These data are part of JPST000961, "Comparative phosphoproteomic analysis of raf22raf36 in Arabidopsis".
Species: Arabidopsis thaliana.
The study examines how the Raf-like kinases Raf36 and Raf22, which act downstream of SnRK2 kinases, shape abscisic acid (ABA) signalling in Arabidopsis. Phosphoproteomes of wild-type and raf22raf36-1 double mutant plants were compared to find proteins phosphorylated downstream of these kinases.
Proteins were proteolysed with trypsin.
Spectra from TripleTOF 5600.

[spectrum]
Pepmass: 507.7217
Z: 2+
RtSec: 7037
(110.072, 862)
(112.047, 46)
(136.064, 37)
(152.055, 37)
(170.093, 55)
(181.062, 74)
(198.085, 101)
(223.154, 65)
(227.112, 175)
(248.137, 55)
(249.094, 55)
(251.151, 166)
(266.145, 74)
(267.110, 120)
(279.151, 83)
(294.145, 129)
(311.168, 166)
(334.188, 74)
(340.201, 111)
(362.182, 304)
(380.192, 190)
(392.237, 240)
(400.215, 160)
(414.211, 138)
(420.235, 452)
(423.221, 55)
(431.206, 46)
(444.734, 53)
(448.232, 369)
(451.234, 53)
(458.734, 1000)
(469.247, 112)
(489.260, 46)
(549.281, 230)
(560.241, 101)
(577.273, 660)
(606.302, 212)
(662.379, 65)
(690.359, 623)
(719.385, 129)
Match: S(ph)QLHELHA, 99%
Modifications: phosphorylation on S1
Calculated mass: 1013.4332 Da
Error: -4.2 ppm
Intensity explained: 72%
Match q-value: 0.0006
Labelled peaks:
110.07	Imm-H
198.09	b2-H3PO4
223.15	internal-LH-CO
227.11	y2
251.15	internal-LH
267.11	internal-HE
311.17	b3-H3PO4
340.20	y3
362.18	internal-LHE-H2O
380.19	internal-LHE
414.21	b7-H3PO4++
448.23	b4-H3PO4
451.23	y4-H2O
458.73	parent-H3PO4++
469.25	y4
577.27	b5-H3PO4
606.30	y5
690.36	b6-H3PO4
719.39	y6